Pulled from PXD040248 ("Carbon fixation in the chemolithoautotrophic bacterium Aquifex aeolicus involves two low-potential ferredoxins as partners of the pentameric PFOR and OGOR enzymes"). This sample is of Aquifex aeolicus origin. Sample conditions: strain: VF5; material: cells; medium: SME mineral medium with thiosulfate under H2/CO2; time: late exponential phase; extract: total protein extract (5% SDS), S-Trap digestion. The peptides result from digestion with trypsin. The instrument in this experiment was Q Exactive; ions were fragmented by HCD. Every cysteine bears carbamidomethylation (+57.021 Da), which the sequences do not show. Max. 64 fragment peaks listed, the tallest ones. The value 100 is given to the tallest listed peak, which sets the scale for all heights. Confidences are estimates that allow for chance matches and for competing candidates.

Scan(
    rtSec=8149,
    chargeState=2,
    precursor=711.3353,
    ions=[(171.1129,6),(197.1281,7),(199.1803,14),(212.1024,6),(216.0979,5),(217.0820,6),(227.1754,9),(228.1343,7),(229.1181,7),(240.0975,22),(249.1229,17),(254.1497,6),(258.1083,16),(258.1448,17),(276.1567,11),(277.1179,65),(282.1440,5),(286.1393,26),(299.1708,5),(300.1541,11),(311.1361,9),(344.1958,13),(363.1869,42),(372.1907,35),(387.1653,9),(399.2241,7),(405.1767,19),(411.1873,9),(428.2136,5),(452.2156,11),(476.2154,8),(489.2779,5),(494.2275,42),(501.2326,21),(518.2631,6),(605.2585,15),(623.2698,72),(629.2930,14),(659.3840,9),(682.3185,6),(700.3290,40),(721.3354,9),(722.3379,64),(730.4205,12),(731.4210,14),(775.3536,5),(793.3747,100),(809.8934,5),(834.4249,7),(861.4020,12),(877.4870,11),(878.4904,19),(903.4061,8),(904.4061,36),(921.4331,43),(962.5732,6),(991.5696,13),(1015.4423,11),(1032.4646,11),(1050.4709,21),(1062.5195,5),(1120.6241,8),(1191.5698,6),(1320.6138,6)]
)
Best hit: (-17.03)-QLFEQAVEMSEK (prob. 99%)
Modified residues: cyclisation to pyroglutamate on the N-terminus
Molecular formula: C62H96N14O22S
Calculated mass: 1420.6544 Da
Precursor error: +1.1 ppm
Matched intensity: 74%
Backbone bonds with an ion: 8 of 11
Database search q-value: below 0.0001
From protein: Small ribosomal subunit protein uS2 (rpsB, O67809)
Organism: Aquifex aeolicus
What each peak is: 171.1129 -> internal-AV; 197.1281 -> a2; 217.0820 -> internal-SE; 229.1181 -> internal-VE; 240.0975 -> internal-EQ-H2O; 249.1229 -> internal-FE-CO; 258.1083 -> internal-EQ; 258.1448 -> y2-H2O; 276.1567 -> y2; 277.1179 -> internal-FE; 299.1708 -> internal-QAV; 344.1958 -> a3; 363.1869 -> y3; 372.1907 -> b3; 387.1653 -> internal-FEQ-H2O; 405.1767 -> internal-FEQ; 428.2136 -> internal-EQAV; 452.2156 -> y8-H2O^2; 476.2154 -> y4-H2O; 494.2275 -> y4; 501.2326 -> b4; 518.2631 -> internal-LFEQ; 605.2585 -> y5-H2O; 623.2698 -> y5; 629.2930 -> b5; 682.3185 -> b6-H2O; 700.3290 -> b6; 722.3379 -> y6; 793.3747 -> y7; 904.4061 -> y8-NH3; 921.4331 -> y8; 1032.4646 -> y9-H2O; 1050.4709 -> y9
Probably mixed in: EGIELFAGLGSAVR (2+, m/z 709.89): 300.1541 -> b3; 489.2779 -> y5; 659.3840 -> y7; 730.4205 -> y8; 877.4870 -> y9